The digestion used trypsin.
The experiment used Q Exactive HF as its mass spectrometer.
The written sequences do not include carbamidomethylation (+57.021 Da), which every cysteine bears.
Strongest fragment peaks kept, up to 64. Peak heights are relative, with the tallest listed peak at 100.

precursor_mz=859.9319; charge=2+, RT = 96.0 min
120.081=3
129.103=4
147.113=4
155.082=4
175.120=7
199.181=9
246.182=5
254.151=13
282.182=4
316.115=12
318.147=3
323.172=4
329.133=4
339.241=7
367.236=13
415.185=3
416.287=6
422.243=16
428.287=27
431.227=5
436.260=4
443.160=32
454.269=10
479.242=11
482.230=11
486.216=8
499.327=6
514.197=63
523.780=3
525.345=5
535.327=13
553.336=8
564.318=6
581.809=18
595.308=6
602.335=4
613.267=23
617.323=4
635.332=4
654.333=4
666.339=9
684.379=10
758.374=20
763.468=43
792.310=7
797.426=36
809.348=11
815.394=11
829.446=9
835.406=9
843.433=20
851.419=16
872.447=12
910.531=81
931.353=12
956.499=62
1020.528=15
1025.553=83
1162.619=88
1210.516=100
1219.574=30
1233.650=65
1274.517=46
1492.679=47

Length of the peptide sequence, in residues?
Residues: 15.

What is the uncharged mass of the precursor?
Result 1717.849 Da; calc: (m/z − 1.00728) × 2.

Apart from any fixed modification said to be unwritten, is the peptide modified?
No, none.

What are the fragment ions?
120.081 immonium F | 175.120 y1 | 316.115 b3 | 415.185 b4 | 486.216 b5 | 581.809 y9²⁺ | 617.323 y10²⁺ | 763.468 y6 | 809.348 b8 | 851.419 prec-NH3²⁺ | 910.531 y7 | 1025.553 y8 | 1162.619 y9 | 1233.650 y10

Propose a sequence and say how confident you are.
1) AEDVAAHDFPQLLHR, 0.90